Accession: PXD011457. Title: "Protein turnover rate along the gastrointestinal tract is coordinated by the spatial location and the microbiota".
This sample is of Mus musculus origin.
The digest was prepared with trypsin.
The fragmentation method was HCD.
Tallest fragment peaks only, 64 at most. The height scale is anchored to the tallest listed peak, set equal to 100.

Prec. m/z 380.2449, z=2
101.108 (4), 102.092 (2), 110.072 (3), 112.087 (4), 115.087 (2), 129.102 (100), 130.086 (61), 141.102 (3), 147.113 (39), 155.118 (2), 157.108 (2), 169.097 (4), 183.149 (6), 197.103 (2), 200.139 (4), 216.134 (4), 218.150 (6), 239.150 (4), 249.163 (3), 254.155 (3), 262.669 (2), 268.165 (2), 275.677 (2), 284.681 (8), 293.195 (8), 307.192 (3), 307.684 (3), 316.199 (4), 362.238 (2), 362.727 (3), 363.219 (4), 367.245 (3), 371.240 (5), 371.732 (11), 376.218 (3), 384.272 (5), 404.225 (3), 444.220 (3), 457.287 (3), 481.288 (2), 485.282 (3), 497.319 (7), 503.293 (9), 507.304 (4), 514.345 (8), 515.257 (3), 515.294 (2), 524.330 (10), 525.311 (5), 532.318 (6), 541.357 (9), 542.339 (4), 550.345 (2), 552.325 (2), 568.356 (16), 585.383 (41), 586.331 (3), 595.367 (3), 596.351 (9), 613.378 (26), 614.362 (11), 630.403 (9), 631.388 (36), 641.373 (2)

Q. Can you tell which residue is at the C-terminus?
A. The residue is lysine (K).

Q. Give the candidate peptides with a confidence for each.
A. KVRGTAK
Chance of being right: 0.99
Other contenders: n/a

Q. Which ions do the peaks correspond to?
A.
129.10	y1-H2O
130.09	y1-NH3
585.38	a6
147.11	y1
631.39	y6
613.38	b6
371.73	prec-NH3++
614.36	y6-NH3
524.33	b5-H2O
596.35	b6-NH3
514.35	a5
532.32	y5
218.15	y2
371.24	prec-H2O++
525.31	b5-NH3
384.27	b3
542.34	b5
101.11	a1
316.20	y6++
200.14	y2-H2O
112.09	imm(R-NH3)
307.68	y6-NH3++
367.25	b3-NH3
307.19	b6++
376.22	y4
595.37	b6-H2O
262.67	b5-H2O++
515.29	y5-NH3

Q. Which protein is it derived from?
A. Small ribosomal subunit protein eS24 (Rps24, P62849), residues 116 to 122.

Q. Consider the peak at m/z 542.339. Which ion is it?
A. m/z 542.339 corresponds to b5, i.e. the first 5 residues (KVRGT), charge 1+.

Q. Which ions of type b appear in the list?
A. b3, b5 and b6.